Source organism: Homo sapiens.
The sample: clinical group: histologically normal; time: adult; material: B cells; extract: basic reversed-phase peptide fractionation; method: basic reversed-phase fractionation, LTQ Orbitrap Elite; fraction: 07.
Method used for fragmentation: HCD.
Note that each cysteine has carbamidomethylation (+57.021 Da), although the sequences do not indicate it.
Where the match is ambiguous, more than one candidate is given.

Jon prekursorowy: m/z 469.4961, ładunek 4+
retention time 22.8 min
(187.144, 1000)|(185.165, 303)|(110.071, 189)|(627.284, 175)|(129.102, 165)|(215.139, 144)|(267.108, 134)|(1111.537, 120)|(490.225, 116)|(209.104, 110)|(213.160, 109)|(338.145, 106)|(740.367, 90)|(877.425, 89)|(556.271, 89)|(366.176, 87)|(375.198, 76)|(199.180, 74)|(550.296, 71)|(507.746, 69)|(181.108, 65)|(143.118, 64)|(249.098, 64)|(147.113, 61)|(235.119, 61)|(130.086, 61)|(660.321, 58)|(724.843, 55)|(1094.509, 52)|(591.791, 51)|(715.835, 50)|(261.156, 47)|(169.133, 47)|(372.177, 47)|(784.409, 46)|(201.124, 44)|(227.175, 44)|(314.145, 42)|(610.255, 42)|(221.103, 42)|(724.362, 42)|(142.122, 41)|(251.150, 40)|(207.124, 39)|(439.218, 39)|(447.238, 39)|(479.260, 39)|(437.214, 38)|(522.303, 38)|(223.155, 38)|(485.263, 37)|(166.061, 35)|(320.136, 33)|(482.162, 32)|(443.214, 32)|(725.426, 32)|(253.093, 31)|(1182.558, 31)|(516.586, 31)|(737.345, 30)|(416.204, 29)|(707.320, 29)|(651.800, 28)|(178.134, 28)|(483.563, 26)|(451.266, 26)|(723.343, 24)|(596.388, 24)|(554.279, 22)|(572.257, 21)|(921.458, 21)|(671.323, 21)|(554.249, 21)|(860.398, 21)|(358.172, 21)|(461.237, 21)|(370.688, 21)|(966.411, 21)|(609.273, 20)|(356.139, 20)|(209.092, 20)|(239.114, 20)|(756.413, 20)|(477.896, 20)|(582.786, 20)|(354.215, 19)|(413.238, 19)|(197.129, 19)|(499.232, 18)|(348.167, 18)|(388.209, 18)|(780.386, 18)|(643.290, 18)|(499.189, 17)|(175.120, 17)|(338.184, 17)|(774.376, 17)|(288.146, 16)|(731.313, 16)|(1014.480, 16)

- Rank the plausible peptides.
  TLLVEHAPHHIHDNNK
Conf.: 99%

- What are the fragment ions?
  110.071 is immonium H | 129.102 is y1-H2O | 130.086 is y1-NH3 | 147.113 is y1 | 181.108 is int(HA-CO) | 185.165 is int(LV-CO) | 187.144 is a2 | 197.129 is b2-H2O | 199.180 is int(LL-CO) | 207.124 is int(PH-CO) | 209.104 is int(HA) | 213.160 is int(LV) | 215.139 is b2 | 223.155 is int(HI-CO) | 227.175 is int(LL) | 235.119 is int(PH) | 239.114 is int(EH-CO) | 249.098 is int(EH-H2O) | 251.150 is int(HI) | 253.093 is int(HD) | 261.156 is y2 | 267.108 is int(EH) | 314.145 is y5^2+ | 320.136 is int(EHA-H2O) | 338.145 is int(EHA) | 348.167 is int(VEH-H2O) | 358.172 is y3-NH3 | 366.176 is int(VEH) | 370.688 is y6^2+ | 372.177 is int(PHH) | 375.198 is y3 | 388.209 is int(HHI) | 437.214 is int(VEHA) | 439.218 is y7^2+ | 443.214 is int(HAPH) | 479.260 is int(LVEH) | 483.563 is y12^3+ | 485.263 is int(PHHI) | 490.225 is y4 | 499.232 is y8-NH3^2+ | 507.746 is y8^2+ | 516.586 is y13^3+ | 554.279 is y14^3+ | 556.271 is y9^2+ | 582.786 is y10-H2O^2+ | 591.791 is y10^2+ | 609.273 is y5-H2O | 610.255 is y5-NH3 | 627.284 is y5 | 651.800 is y11-NH3^2+ | 660.321 is y11^2+ | 715.835 is y12-H2O^2+ | 723.343 is y6-NH3 | 724.843 is y12^2+ | 737.345 is int(PHHIHD) | 740.367 is y6 | 774.376 is y13^2+ | 860.398 is y7-NH3 | 877.425 is y7 | 1014.480 is y8 | 1094.509 is y9-NH3 | 1111.537 is y9

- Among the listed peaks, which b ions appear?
  b2.

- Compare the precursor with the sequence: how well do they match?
  The expected m/z is 469.4960, making the error +0.3 ppm.